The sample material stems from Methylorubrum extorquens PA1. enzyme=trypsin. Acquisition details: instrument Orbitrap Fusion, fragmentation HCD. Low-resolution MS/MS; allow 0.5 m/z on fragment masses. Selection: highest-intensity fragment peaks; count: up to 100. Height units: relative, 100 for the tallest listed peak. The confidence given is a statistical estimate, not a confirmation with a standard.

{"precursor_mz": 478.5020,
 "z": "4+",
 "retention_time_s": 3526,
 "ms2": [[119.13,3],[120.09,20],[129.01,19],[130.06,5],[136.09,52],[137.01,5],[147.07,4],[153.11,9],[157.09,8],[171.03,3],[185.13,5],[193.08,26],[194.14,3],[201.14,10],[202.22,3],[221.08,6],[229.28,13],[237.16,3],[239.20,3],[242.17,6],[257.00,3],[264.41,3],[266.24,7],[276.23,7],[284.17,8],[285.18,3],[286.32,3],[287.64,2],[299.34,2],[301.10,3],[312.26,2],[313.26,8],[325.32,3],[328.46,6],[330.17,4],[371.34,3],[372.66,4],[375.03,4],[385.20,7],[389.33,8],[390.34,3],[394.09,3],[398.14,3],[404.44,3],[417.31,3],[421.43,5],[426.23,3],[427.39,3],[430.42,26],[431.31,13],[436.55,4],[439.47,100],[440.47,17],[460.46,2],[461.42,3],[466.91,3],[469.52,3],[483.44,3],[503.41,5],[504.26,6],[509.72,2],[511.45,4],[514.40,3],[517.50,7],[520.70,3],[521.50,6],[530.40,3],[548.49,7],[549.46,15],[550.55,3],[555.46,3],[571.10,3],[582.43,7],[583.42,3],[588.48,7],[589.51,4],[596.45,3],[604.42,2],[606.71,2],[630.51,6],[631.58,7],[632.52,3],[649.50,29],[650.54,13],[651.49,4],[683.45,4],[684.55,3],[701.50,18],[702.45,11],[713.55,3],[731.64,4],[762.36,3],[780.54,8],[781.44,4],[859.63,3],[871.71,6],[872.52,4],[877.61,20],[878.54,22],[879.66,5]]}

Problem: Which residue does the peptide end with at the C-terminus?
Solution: Lysine (K).

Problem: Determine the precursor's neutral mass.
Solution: 1909.979 Da, which is the difference m/z − 1.00728 multiplied by 4.

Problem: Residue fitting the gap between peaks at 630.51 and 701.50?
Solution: Observed 70.99, residue mass 71.04, matched to alanine (A).

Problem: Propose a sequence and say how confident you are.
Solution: FKIPSGAIGYPMTYTHK [firm, 99%]

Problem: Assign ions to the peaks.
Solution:
120.09,imm. F
136.09,imm. Y
276.23,b2
284.17,y2
389.33,b3
390.34,b3 isotope
439.47,y7++
549.46,y9++
630.51,b6
649.50,y5
650.54,y5 isotope
701.50,b7
780.54,y6
781.44,y6 isotope
871.71,b9
872.52,b9 isotope
877.61,y7

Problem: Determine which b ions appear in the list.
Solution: b2, b3, b6, b7 and b9.

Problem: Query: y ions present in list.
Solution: y2, y5, y6, y7 and y9.